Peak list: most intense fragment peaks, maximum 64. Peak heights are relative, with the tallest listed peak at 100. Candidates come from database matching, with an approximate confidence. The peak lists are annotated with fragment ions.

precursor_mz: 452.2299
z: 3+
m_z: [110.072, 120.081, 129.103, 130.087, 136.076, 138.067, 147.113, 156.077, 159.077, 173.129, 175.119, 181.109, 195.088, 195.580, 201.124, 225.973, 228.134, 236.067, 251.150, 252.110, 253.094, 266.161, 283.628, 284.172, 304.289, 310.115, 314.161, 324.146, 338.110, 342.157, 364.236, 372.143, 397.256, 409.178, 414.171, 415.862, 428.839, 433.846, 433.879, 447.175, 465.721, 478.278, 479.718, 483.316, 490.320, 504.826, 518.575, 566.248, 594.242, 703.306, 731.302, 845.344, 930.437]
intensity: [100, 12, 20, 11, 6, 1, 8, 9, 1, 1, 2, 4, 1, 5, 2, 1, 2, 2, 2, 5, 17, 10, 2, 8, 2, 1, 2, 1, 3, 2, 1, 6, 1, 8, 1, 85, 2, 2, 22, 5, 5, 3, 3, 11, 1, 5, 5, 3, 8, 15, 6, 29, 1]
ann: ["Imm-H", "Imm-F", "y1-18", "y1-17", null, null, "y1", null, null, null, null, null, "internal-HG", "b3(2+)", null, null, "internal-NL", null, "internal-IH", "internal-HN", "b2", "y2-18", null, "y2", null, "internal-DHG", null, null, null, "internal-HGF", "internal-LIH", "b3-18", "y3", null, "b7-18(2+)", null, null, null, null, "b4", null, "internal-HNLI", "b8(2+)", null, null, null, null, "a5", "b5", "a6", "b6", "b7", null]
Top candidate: HDHGFHNLIHK
Estimated confidence: firm
PTMs: none
Mass error: -0.9 ppm
Intensity explained: 60%
Cleavages seen: 9 of 10
Taxon: Exaiptasia diaphana

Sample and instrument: Taxon: Exaiptasia diaphana. Urea lysis, FASP trypsin/Lys-C digestion, high pH reversed-phase fractionation, TiO2 phosphopeptide enrichment, nanoLC on C18 with Q Exactive HF (DDA) or Orbitrap Fusion Lumos (DIA). Conditions of this sample: material: whole anemones; extract: TiO2 phosphopeptide enrichment after high pH fractionation. The peptides result from digestion with trypsin. These are deconvoluted peaks, so an ion of higher charge, the precursor included, can appear at its 1+ m/z.